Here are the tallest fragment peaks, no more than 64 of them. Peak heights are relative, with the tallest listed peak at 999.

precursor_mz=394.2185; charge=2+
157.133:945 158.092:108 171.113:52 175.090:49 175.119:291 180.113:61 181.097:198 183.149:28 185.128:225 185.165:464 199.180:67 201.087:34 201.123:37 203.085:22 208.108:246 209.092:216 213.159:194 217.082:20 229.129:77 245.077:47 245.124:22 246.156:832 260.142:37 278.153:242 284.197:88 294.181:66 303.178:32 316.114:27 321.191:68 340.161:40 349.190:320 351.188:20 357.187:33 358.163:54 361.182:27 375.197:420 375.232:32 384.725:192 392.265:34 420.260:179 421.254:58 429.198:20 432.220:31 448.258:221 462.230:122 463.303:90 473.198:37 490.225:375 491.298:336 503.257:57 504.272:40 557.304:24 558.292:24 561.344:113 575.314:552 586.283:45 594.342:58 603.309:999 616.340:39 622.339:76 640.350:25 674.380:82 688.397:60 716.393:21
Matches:
1) AILDEAR (medium)
2) ALIDEAR (very low)
What each peak is (first sequence):
157.133 945 a2
158.092 108 y1-NH3
171.113 52 unassigned
175.090 49 unassigned
175.119 291 y1
180.113 61 unassigned
181.097 198 unassigned
183.149 28 unassigned
185.128 225 b2
185.165 464 unassigned
199.180 67 unassigned
201.087 34 internal EA
201.123 37 unassigned
203.085 22 unassigned
208.108 246 unassigned
209.092 216 unassigned
213.159 194 unassigned
217.082 20 internal DE-CO
229.129 77 y2-NH3
245.077 47 internal DE
245.124 22 unassigned
246.156 832 y2
260.142 37 unassigned
278.153 242 unassigned
284.197 88 unassigned
294.181 66 unassigned
303.178 32 unassigned
316.114 27 internal DEA
321.191 68 unassigned
340.161 40 unassigned
349.190 320 unassigned
351.188 20 unassigned
357.187 33 y3-H2O
358.163 54 internal LDE
361.182 27 unassigned
375.197 420 y3
375.232 32 unassigned
384.725 192 unassigned
392.265 34 unassigned
420.260 179 unassigned
421.254 58 unassigned
429.198 20 internal LDEA
432.220 31 unassigned
448.258 221 unassigned
462.230 122 unassigned
463.303 90 unassigned
473.198 37 y4-NH3
490.225 375 y4
491.298 336 unassigned
503.257 57 unassigned
504.272 40 unassigned
557.304 24 unassigned
558.292 24 unassigned
561.344 113 unassigned
575.314 552 unassigned
586.283 45 y5-NH3
594.342 58 unassigned
603.309 999 y5
616.340 39 unassigned
622.339 76 unassigned
640.350 25 unassigned
674.380 82 unassigned
688.397 60 unassigned
716.393 21 y6
Apparently also in the isolation window: QPIVAMK/2 at m/z 393.73, with y2 (278.153), y3 (349.190), y4 (448.258), y5 (561.344), b6 (640.350)

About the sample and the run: Species in the dataset: Alteromonas macleodii and Ruegeria pomeroyi DSS-3. The sample: strain: DSS-3; material: cells; medium: acetate. Digestion: trypsin. Tandem mass spectra were obtained on Orbitrap Fusion.